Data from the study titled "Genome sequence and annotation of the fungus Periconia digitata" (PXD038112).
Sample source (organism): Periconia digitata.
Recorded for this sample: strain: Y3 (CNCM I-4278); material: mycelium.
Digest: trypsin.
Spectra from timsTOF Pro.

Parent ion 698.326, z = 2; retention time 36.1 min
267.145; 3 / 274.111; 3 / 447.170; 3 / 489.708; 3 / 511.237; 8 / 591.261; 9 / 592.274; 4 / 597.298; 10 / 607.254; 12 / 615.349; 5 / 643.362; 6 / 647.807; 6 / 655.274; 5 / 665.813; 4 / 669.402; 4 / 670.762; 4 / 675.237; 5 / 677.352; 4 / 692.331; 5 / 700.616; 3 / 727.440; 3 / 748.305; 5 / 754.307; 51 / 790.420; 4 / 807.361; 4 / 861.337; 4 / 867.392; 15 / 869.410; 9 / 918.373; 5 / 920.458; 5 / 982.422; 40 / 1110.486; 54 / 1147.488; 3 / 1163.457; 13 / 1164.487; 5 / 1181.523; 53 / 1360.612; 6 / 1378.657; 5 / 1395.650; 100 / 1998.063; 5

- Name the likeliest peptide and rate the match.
  - TLAQDLFEDMGR (prob. 0.99)

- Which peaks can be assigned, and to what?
  1395.65: precursor
1110.49: y9
1181.52: y10
754.31: y6
982.42: y8
867.39: y7
607.25: y5
591.26: y10^2+
647.81: y11^2+
1164.49: y10-NH3
1147.49: b10-NH3

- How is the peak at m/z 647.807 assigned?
  m/z 647.807 = y11^2+; the last 11 residues (LAQDLFEDMGR), charge 2+.

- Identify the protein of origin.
  Zinc finger ZPR1-type domain-containing protein (PDIGIT_LOCUS540, A0A9W4U1Z1), residues 5 to 16.

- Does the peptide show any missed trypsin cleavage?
  The peptide contains none.